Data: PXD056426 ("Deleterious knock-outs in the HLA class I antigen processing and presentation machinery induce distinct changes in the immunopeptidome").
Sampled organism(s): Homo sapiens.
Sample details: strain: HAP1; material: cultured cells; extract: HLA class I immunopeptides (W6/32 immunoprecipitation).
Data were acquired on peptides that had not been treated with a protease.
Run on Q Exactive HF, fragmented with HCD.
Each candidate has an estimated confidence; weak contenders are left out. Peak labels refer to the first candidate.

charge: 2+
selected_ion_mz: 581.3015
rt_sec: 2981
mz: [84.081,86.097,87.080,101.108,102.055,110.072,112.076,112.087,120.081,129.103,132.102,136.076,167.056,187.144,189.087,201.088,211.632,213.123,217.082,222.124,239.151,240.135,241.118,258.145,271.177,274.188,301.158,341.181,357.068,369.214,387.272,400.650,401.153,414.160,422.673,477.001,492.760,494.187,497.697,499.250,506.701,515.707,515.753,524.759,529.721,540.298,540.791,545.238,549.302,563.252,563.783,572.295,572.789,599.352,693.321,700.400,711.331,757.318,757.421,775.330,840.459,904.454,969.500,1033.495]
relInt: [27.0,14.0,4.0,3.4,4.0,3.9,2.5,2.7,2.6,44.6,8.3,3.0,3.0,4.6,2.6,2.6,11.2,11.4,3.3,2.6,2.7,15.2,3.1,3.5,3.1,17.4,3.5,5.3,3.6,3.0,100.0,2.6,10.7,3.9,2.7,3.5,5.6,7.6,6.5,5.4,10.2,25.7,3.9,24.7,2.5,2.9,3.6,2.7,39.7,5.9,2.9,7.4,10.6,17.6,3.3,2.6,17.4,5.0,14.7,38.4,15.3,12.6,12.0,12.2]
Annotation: 132.102 is y1 +I | 387.272 is y3 +VR | 599.352 is y5 +PD | 700.400 is y6 +T | 757.421 is y7 +G | 904.454 is y8 +M[Oxidation] | 1033.495 is y9 +E | 258.145 is b2 +KE | 563.252 is b5 +M[Oxidation]GT | 775.330 is b7 +PD | 515.753 is b9++ +VR | 271.177 is y2-NH3 | 840.459 is y8-CH4SO | 969.500 is y9-CH4SO | 240.135 is b2-H2O | 241.118 is b2-NH3 | 341.181 is b3-CH4SO | 499.250 is b5-CH4SO | 545.238 is b5-H2O | 711.331 is b7-CH4SO | 757.318 is b7-H2O | 101.108 is a1 | 549.302 is precursor-CH4SO++ | 572.295 is precursor-H2O++ | 572.789 is precursor-NH3++ | 84.081 is imm. K-NH3 | 86.097 is imm. L/I | 102.055 is imm. E | 112.087 is imm. R-NH3
Interpretation: KEM[Oxidation]GTPDVRI
Match confidence: 0.99
Could also be: none in contention
Mods: oxidation on M3; Elemental formula: C48H84N14O17S; Calculated monoisotopic mass: 1160.5860 Da; Precursor mass error: +2.1 ppm; Matched intensity: 62%; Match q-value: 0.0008; Stretches of unproven order: P6-D7, V8-R9